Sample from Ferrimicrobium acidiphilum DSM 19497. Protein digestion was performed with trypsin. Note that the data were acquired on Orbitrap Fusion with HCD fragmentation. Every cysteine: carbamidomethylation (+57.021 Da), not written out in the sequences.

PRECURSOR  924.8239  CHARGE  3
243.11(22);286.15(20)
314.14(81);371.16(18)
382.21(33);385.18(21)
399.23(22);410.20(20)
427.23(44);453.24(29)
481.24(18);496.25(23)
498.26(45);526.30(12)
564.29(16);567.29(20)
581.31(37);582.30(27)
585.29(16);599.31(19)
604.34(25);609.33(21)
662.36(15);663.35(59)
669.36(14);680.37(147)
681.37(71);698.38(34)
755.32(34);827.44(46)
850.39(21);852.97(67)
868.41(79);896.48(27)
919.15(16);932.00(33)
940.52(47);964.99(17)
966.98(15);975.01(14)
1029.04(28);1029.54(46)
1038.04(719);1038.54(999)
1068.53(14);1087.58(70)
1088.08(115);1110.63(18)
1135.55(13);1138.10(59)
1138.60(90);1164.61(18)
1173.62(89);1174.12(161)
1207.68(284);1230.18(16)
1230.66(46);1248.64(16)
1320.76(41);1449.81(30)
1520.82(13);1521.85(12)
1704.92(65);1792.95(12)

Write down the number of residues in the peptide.
It contains 29 residues.

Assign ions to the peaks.
y6+ = 669.36; y8+ +SA = 827.44; y9+ +I = 940.52; y11+ +GI = 1110.63; y12+ +P = 1207.68; y12++ = 604.34; y13+ +L = 1320.76; y14+ +E = 1449.81; y15+ +A = 1520.82; y17+ +PS = 1704.92; y17++ = 852.97; y18++ +S = 896.48; y19++ +A = 932.00; y21++ +PD = 1038.04; y22++ +V = 1087.58; y23++ +T = 1138.10; y24++ +A = 1173.62; b3+ +GAN = 243.11; b4+ +A = 314.14; b5+ +I = 427.23; b6+ +A = 498.26; b7+ +T = 599.31; b8+ +V = 698.38; b12+ = 1068.53; y21-H2O++ = 1029.04; y21-NH3++ = 1029.54; y24-H2O++ = 1164.61; b5-NH3+ = 410.20; b6-NH3+ = 481.24; b7-H2O+ = 581.31; b8-H2O+ = 680.37; a4+ = 286.15; a5+ = 399.23; prec-NH3+++ = 919.15; internal PDAS = 371.16; y21++ M+1 = 1038.54; y22++ M+1 = 1088.08; y23++ M+1 = 1138.60; y24++ M+1 = 1174.12

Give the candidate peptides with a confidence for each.
GANAIATVPDASPSAELPGIISATQHGVK
ID confidence: 0.99
Alternatives: none

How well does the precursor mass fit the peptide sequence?
With a calculated m/z of 924.8224, the error comes to +1.6 ppm.

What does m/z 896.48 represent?
The annotation at m/z 896.48 is y18++, which stands for the last 18 residues (SPSAELPGIISATQHGVK), charge 2+.